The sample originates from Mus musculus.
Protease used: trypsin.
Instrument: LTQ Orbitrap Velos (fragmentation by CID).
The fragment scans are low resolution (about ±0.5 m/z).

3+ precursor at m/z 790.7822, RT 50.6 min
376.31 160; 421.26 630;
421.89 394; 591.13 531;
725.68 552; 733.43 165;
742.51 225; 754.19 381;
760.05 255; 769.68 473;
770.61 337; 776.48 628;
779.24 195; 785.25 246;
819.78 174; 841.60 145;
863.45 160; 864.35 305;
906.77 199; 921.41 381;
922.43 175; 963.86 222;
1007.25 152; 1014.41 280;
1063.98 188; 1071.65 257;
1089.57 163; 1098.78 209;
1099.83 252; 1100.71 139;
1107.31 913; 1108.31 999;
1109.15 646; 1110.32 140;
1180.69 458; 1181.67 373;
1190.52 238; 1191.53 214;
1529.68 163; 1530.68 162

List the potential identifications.
(tmt)-NTNSSMGPATPLEVPLRK(tmt), 99%

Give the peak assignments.
y1 at 376.31, y5^2 at 421.26, y8^2 at 591.13, y11^2 at 725.68, b5 at 733.43, y4 at 742.51, y12^2 at 754.19, y13^2 at 819.78, y5 at 841.60, b15^2 or y14^2 at 863.45, b6 at 864.35, y15^2 at 906.77, b7 at 921.41, b7 isotope at 922.43, y16^2 at 963.86, y17^2 at 1014.41, b9 at 1089.57, y8 at 1180.69, y8 isotope at 1181.67, b10 at 1190.52, b10 isotope at 1191.53, b13 at 1529.68, b13 isotope at 1530.68

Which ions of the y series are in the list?
y1, y4, y5, y8, y11, y12, y13, y15, y16 and y17.

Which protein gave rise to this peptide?
Tudor and KH domain-containing protein (Tdrkh, Q80VL1), residues 239 to 256.

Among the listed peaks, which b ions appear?
b5, b6, b7, b9, b10 and b13.